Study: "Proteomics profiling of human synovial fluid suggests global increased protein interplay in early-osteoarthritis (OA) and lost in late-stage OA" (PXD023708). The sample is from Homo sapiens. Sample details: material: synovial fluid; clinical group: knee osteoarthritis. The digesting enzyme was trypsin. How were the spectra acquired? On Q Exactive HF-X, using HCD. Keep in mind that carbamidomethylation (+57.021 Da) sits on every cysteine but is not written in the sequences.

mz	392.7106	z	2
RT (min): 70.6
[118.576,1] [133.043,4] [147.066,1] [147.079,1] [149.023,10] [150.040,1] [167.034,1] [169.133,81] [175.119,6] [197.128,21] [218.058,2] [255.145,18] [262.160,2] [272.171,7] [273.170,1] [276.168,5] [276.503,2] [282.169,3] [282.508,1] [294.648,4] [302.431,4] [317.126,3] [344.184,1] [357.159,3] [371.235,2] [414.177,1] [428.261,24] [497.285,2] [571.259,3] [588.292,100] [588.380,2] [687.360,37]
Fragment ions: 175.119 (y1 +R), 272.171 (y2 +P), 371.235 (y3 +V), 428.261 (y4 +G), 588.292 (y5 +C), 294.648 (y5^2+), 687.360 (y6 +V), 344.184 (y6^2+), 197.128 (b2 +PV), 357.159 (b3 +C), 414.177 (b4 +G), 255.145 (y2-NH3), 571.259 (y5-NH3), 169.133 (a2), 218.058 (int. CG), 317.126 (int. VCG), 133.043 (immonium C(cam))
Candidates, best first: {"PVCGVPR": 0.99}
Chemical formula: C33H57N11O9S; Intensity explained: 89%; Backbone bonds with an ion: 6 of 6; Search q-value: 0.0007; Organism: Homo sapiens